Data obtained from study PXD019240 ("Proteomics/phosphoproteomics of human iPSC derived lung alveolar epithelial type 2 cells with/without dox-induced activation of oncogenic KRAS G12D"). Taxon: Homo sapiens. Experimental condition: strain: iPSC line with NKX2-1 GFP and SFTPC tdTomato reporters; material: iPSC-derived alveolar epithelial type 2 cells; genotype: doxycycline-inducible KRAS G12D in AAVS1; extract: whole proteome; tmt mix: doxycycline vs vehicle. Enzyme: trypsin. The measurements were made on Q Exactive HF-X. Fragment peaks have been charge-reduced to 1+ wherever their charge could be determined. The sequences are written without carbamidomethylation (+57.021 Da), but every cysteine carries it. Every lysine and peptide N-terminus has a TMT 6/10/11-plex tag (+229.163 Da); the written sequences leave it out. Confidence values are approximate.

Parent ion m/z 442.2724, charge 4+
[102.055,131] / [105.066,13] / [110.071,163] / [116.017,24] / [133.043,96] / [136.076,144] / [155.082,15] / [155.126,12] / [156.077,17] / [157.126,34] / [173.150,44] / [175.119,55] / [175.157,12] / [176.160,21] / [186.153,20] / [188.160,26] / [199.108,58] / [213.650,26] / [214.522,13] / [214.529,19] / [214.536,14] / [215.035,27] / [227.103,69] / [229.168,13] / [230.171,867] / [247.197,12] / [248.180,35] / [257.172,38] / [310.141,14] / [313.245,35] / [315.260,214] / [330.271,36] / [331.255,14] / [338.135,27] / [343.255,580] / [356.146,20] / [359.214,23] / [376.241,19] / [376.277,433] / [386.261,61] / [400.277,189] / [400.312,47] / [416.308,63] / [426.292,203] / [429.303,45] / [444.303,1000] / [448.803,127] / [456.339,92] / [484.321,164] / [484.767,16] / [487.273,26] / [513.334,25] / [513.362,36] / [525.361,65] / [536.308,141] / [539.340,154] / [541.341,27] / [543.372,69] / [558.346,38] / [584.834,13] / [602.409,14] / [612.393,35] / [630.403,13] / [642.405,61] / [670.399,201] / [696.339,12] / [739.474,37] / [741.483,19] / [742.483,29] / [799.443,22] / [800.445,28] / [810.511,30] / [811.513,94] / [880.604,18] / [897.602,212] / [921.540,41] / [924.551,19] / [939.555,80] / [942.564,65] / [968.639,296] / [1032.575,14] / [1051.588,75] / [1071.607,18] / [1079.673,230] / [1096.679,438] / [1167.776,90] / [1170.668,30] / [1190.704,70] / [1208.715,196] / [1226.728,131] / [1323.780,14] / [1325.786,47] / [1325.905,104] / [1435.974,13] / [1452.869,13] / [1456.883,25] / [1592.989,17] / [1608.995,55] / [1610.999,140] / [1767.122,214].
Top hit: ITPEEAKYK 99%
Modifications: only the fixed ones; Elemental formula: C73[13C]12H139N14[15N]3O22; Calculated mass: 1765.0594 Da; Error: +0.6 ppm; Explained intensity: 55%; Bonds covered: 7 of 8; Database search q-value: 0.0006; Organism: Homo sapiens; Precursor neutral mass: 1765.060 Da
Fragment ions:
444.30,b2
230.17,cleaved tag
343.26,b1
1096.68,y5
376.28,y1
315.26,a1
426.29,b2-H2O
670.40,b4
484.32,y4++
539.34,y2
136.08,imm. Y
102.06,imm. E
448.80,y3++
227.10,internal PE
416.31,a2
642.41,a4
199.11,internal TP
429.30,internal AK
558.35,internal EAK
513.36,a3
338.14,internal PEE-H2O
799.44,b5
356.15,internal PEE